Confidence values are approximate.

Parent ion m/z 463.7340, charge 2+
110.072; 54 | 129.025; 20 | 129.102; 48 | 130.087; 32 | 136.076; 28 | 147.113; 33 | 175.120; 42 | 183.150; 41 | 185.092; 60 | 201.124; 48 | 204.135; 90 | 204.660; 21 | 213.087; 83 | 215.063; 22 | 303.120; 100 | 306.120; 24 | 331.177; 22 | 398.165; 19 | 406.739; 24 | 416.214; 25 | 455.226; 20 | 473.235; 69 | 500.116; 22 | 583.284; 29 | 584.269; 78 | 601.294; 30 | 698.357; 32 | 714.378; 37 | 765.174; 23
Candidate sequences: {"DPIQGPDGK": "99%"}
Modifications: none | Formula: C39H63N11O15 | Monoisotopic mass: 925.4505 Da | Share of listed intensity explained: 54% | Cleavages seen: 6 of 8 | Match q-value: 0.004 | From protein: Serine protease inhibitor Kazal-type 5 (SPINK5, Q9NQ38) | Species: Homo sapiens | Observed mass: 925.453 Da | Order not shown by the fragments: D1-P2, P6-D7
Marked peaks:
129.10 → y1-H2O
130.09 → y1-NH3
147.11 → y1
185.09 → a2
204.14 → y2
213.09 → b2
398.17 → internal QGPD
416.21 → y4
473.24 → y5
583.28 → y6-H2O
584.27 → y6-NH3
601.29 → y6
714.38 → y7

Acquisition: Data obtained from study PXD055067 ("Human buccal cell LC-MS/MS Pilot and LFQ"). Source organism: Homo sapiens. Sample details: material: buccal epithelial cells; clinical group: healthy control. The peptides result from digestion with trypsin. Fragment spectra were generated by HCD and measured on Q Exactive HF-X.